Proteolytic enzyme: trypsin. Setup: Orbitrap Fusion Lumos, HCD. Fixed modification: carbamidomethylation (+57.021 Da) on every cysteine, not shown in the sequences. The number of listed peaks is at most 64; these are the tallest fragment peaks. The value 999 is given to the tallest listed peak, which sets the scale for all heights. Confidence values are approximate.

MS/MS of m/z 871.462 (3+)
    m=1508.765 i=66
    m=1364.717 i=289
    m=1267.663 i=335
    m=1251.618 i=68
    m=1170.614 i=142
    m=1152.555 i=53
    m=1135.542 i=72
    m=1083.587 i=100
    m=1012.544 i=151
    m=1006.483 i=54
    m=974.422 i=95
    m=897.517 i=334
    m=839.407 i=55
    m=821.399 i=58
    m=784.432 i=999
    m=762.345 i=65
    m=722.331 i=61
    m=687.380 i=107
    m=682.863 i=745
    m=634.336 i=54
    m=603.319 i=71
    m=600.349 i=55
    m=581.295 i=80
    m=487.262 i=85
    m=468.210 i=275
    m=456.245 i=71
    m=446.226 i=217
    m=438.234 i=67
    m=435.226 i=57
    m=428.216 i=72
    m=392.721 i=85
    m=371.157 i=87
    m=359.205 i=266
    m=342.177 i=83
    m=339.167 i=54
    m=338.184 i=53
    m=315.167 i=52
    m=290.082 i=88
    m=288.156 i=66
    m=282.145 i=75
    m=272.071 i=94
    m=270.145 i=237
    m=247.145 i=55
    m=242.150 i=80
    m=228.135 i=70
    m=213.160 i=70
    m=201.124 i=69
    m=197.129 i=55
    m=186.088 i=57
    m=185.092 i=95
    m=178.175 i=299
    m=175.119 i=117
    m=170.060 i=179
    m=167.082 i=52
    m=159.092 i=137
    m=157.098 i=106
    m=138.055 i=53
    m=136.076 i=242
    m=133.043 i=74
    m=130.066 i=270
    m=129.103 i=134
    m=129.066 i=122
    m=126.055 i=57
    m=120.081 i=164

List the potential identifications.
  STVFLSVGAIEGSPPSADLPSLQPSR: confident

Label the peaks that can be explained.
immonium F (120.081); internal-GA (129.066); internal-VG-CO (129.103); internal-VG (157.098); internal-SP-H2O (167.082); y1 (175.119); internal-SP (185.092); internal-TV (201.124); internal-VGA (228.135); internal-LQ (242.150); internal-VF (247.145); b3-H2O (270.145); internal-SPP (282.145); b3 (288.156); internal-SVGA (315.167); internal-GSPP (339.167); y3-NH3 (342.177); y3 (359.205); internal-EGSP (371.157); y7^2 (392.721); b4 (435.226); internal-PPSAD (468.210); y4 (487.262); internal-PPSADL (581.295); y5 (600.349); y12^2 (634.336); y13^2 (682.863); y6 (687.380); y7 (784.432); y8 (897.517); y9 (1012.544); y10 (1083.587); y11 (1170.614); y12 (1267.663); y13 (1364.717); y15 (1508.765)

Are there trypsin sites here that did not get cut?
No missed sites.